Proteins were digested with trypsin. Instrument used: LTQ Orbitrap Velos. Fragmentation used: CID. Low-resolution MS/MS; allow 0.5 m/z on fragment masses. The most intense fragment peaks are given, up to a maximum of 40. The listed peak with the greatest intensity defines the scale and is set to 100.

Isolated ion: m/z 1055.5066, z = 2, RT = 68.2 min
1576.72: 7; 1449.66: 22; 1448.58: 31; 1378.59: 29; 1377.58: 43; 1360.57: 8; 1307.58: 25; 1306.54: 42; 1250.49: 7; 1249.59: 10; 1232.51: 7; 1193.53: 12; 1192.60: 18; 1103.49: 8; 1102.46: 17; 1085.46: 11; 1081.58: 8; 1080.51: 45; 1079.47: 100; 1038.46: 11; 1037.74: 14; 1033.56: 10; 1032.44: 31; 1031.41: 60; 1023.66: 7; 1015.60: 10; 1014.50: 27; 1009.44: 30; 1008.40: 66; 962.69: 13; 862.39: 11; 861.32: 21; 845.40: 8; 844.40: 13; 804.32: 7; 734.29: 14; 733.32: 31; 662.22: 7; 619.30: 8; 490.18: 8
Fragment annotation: {"y4": 490.18, "y5 +E": 619.30, "y7 +QN": 861.32, "y8 +F": 1008.40, "y9 +A": 1079.47, "y10 +I": 1192.60, "y11 +N": 1306.54, "y12 +A": 1377.58, "y13 +A": 1448.58, "y14 +Q": 1576.72, "b6": 662.22, "b8 +AA": 804.32, "b10 +NI": 1031.41, "b11 +A": 1102.46, "b12 +F": 1249.59, "y7-NH3": 844.40, "b10-NH3": 1014.50, "b11-NH3": 1085.46, "b12-NH3": 1232.51, "b7 or y6": 733.32, "b13-NH3 or y12-NH3": 1360.57, "y7 isotope": 862.39, "y8 isotope": 1009.44, "b10-NH3 isotope": 1015.60, "b10 isotope": 1032.44, "y9 isotope": 1080.51, "b11 isotope": 1103.49, "y10 isotope": 1193.53, "b12 isotope": 1250.49, "y11 isotope": 1307.58, "y12 isotope": 1378.59, "y13 isotope": 1449.66}
Plausible peptides: {"AYADLQAANIAFQNELDDK": 0.99}
Molecular formula: C92H140N24O33 | Mass error: -1.3 ppm | Bond coverage: 10 of 18 | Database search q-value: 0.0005